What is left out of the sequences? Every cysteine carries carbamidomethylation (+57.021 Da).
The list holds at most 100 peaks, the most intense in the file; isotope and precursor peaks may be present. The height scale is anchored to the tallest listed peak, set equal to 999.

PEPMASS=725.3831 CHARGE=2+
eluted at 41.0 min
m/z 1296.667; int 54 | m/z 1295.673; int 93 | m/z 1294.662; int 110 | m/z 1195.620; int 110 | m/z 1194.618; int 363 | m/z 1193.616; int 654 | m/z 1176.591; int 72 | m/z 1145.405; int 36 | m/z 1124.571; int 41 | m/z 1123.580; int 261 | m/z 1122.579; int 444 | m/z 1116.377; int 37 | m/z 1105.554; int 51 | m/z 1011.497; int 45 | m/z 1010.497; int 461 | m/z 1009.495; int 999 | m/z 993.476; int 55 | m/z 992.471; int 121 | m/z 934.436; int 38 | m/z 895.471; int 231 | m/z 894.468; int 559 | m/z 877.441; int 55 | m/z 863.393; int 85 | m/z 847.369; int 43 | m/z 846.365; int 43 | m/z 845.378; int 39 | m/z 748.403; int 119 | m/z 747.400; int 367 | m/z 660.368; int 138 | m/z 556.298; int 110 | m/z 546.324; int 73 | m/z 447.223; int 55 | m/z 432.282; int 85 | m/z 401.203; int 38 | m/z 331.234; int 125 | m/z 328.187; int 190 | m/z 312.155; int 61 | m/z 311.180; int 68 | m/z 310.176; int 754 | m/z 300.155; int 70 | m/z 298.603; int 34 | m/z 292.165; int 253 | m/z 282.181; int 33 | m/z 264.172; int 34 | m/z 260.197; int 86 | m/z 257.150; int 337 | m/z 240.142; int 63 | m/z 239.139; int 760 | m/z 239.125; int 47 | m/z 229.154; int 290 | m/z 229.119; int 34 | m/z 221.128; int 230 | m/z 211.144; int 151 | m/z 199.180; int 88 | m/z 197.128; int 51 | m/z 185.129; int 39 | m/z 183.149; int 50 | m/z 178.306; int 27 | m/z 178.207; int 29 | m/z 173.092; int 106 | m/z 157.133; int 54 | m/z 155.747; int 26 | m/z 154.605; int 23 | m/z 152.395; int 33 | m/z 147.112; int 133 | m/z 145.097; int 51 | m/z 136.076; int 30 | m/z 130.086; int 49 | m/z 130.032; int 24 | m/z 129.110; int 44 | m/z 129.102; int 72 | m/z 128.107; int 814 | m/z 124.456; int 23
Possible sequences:
1) (ac)-LTALDFSNNTALK - 0.85
2) something unlisted - 0.15
PTMs: acetylation on the N-terminus | Monoisotopic mass: 1448.7511 Da | Precursor mass error: +0.4 ppm | Share of listed intensity explained: 86% | Observed mass: 1448.752 Da | Order not shown by the fragments: none
Interpreted peaks: 147.112: y1 | 260.197: y2 | 331.234: y3 | 432.282: y4 | 546.324: y5 | 660.368: y6 | 747.400: y7 | 894.468: y8 | 1009.495: y9 | 1122.579: y10 | 1193.616: y11 | 1294.662: y12 | 257.150: b2 | 328.187: b3 | 556.298: b5 | 129.102: y1-H2O | 130.086: y1-NH3 | 877.441: y8-NH3 | 992.471: y9-NH3 | 1105.554: y10-NH3 | 1176.591: y11-NH3 | 239.139: b2-H2O | 310.176: b3-H2O | 128.107: a1 | 229.154: a2 | 145.097: internal TA-CO | 157.133: internal AL-CO | 173.092: internal TA | 185.129: internal AL | 229.119: internal LD | 300.155: internal ALD | 401.203: internal TALD | 447.223: internal ALDF | 129.110: a1 M+1 | 240.142: b2-H2O M+1 | 311.180: b3-H2O M+1 | 748.403: y7 M+1 | 895.471: y8 M+1 | 993.476: y9-NH3 M+1 | 1010.497: y9 M+1 | 1011.497: y9 M+2 | 1123.580: y10 M+1 | 1194.618: y11 M+1 | 1195.620: y11 M+2 | 1295.673: y12 M+1 | 1296.667: y12 M+2

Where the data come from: The sample analysed here came from Flavobacterium johnsoniae UW101. Sample details: strain: UW101; extract: SDS-PAGE gel bands, trypsin digest. Enzyme used for proteolysis: trypsin. The instrument in this experiment was Orbitrap Fusion Lumos.